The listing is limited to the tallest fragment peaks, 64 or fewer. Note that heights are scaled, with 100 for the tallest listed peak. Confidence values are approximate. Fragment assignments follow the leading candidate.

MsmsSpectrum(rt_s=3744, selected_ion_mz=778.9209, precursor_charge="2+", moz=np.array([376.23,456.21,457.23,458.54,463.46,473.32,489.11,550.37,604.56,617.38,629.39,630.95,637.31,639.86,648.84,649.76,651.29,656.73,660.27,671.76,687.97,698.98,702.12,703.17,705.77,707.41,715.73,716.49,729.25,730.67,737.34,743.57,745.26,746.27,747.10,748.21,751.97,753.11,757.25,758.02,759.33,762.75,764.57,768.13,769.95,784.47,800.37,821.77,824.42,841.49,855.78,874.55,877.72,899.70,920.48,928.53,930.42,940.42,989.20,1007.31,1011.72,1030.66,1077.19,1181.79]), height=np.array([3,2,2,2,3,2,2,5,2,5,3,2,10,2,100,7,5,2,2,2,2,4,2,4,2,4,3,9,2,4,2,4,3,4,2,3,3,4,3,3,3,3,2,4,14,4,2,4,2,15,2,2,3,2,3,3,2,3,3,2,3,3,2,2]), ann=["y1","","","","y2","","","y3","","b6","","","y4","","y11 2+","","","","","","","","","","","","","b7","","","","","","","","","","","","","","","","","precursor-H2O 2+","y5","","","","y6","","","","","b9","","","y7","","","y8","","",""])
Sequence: FLPGMAVGFSSSK[+229.1629]
Probability: 0.99
Calculated monoisotopic mass: 1555.8271 Da
Intensity explained: 56%
Cleavages seen: 9 of 12
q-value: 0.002
Residues whose order the peaks leave open: F1-L2, P3-M5

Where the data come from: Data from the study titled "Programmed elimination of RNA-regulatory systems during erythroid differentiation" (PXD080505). Organisms in this study: Homo sapiens and Mus musculus. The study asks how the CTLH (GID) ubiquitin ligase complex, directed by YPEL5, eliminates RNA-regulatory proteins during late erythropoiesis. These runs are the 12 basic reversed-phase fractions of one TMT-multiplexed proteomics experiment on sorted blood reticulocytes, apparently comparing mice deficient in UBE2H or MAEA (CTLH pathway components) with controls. Conditions of this sample: material: sorted blood reticulocytes; method: TMT multiplexed, SPS-MS3 with FAIMS; fraction: BPRP fraction 06. Proteolysis was carried out with trypsin. Fragmentation used: CID. Fragment tolerance: 0.5 m/z.